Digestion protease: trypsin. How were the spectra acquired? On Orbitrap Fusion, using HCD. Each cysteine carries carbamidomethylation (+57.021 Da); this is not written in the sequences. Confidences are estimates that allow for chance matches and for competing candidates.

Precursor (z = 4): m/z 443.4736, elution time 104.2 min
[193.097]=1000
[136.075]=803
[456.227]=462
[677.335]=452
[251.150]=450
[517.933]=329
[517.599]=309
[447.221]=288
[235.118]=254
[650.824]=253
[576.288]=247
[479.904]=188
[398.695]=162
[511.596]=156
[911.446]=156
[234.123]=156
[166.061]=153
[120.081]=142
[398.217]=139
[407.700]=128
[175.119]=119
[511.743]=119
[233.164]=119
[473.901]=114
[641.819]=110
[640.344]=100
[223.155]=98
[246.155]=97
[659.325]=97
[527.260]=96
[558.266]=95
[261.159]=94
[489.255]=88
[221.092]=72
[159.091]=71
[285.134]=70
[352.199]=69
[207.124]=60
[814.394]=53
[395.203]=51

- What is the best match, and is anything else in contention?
  1. GYLHFLEPHTSGWAR, secure

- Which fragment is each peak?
  imm. F = 120.081, imm. Y = 136.075, imm. W = 159.091, y1 = 175.119, a2 = 193.097, int PH-CO = 207.124, b2 = 221.092, int LH-CO = 223.155, int FL-CO = 233.164, int PH = 235.118, y2 = 246.155, int LH = 251.150, int FL = 261.159, int HF = 285.134, int LHF = 398.217, y7-H2O 2+ = 398.695, y7 2+ = 407.700, b12 3+ = 447.221, y8 2+ = 456.227, y12 3+ = 479.904, y4 = 489.255, y9-H2O 2+ = 511.743, y13 3+ = 517.599, y13 3+ isotope = 517.933, int HFLE = 527.260, y5 = 576.288, b11 2+ = 641.819, y11 2+ = 650.824, y6-H2O = 659.325, y6 = 677.335, y7 = 814.394, y8 = 911.446

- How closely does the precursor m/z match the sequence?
  theoretical_mz=443.4732; error=+0.8 ppm.